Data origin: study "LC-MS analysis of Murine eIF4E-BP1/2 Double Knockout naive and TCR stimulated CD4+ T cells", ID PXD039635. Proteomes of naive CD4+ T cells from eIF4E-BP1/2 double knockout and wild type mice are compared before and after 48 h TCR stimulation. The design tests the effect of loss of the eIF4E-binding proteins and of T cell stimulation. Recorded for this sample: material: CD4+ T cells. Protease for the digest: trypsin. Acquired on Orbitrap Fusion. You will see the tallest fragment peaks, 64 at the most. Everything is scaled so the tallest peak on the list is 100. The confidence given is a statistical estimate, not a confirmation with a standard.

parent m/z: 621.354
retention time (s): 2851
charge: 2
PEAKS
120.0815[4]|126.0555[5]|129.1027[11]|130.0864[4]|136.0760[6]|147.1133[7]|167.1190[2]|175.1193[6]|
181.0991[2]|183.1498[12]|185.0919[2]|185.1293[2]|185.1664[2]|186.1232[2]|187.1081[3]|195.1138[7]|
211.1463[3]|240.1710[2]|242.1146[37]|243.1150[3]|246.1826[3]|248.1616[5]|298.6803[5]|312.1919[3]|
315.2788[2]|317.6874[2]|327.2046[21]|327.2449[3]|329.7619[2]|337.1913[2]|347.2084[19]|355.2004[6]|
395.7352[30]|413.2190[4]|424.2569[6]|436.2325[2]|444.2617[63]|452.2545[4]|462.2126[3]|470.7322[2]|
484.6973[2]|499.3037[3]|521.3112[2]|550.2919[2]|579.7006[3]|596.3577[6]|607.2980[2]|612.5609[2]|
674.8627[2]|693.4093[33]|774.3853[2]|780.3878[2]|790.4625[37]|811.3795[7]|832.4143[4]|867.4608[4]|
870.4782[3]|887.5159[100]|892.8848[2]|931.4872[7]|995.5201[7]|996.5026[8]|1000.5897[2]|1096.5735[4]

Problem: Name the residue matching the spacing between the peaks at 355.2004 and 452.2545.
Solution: For a gap of 97.0541, the match is proline (P), with residue mass 97.0528.

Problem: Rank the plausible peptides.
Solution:
  SGPLPPPPPINR | 99%

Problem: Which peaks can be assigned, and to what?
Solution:
ion	m/z
y(1)	175.1193
y(4)	499.3037
y(5)	596.3577
y(6)	693.4093
y(6) 2+	347.2084
y(7)	790.4625
y(7) 2+	395.7352
y(8)	887.5159
y(8) 2+	444.2617
b(3)	242.1146
b(4)	355.2004
b(5)	452.2545
b(4)-H2O	337.1913
a(4)	327.2046
a(5)	424.2569
internal-PP-CO	167.1190
internal-PL-CO	183.1498
internal-PP	195.1138
internal-PL	211.1463

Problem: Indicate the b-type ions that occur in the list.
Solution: b3, b4 and b5.

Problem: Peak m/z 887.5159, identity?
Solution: m/z 887.5159 is identified as y(8), representing the last 8 residues (PPPPPINR), charge 1+.